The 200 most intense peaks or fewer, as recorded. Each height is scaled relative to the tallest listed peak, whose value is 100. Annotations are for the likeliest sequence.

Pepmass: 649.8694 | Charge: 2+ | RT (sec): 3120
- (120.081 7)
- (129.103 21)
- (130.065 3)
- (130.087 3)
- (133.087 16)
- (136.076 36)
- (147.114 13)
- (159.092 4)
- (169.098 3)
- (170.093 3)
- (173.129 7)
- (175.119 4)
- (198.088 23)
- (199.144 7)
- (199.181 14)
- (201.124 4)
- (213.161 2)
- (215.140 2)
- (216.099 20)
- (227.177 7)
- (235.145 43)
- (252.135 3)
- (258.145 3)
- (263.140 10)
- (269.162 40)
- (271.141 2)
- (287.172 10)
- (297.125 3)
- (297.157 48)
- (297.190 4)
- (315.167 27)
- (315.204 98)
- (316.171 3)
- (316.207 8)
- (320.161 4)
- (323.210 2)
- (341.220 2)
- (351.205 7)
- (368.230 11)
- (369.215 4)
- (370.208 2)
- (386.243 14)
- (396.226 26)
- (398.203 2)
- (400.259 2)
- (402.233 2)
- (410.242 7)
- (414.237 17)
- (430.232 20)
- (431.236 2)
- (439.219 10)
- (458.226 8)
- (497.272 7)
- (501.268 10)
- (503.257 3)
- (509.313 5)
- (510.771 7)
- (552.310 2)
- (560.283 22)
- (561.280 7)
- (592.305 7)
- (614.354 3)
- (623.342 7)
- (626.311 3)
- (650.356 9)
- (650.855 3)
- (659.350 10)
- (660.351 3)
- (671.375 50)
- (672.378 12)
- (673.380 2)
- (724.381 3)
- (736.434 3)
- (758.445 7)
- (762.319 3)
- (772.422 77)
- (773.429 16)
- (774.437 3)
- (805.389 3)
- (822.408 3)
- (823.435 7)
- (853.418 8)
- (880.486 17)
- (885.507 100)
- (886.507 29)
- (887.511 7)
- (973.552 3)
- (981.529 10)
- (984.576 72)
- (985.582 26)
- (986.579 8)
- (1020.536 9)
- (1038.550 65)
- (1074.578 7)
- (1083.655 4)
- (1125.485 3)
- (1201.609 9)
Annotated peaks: y1 +K 147.114 | y3 +PA 315.204 | y4 +D 430.232 | y5 +A 501.268 | y6 +L 614.354 | y7 +G 671.375 | y8 +T 772.422 | y9 +I 885.507 | y10 +V 984.576 | y11 +V 1083.655 | b3 +GGT 216.099 | b4 +V 315.167 | b5 +V 414.237 | y1-H2O 129.103 | y1-NH3 130.087 | y2-NH3 201.124 | b3-H2O 198.088 | b4-H2O 297.157 | b5-H2O 396.226 | b6-H2O 509.313 | a4 287.172 | a5 386.243 | PA internal 169.098 | VV internal 199.144 | VI internal 213.161 | IT internal 215.140 | GTV internal 258.145 | b4 isotope 316.171 | y3 isotope 316.207 | y4 isotope 431.236 | y7 isotope 672.378 | y7 2nd isotope 673.380 | y8 isotope 773.429 | y8 2nd isotope 774.437 | y9 isotope 886.507 | y9 2nd isotope 887.511 | y10 isotope 985.582 | y10 2nd isotope 986.579
Rank 1: GGTVVITGLADPAK
Assignment confidence: very high, 99%
Alternative assignments: -
Mods: none
Molecular formula: C57H99N15O19
Monoisotopic mass: 1297.7242 Da
Precursor mass error: +0.1 ppm
Explained intensity: 61%
Bonds covered: 10 of 13
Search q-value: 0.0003

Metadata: Digested with trypsin. MS2 spectra: HCD, acquired on Q Exactive.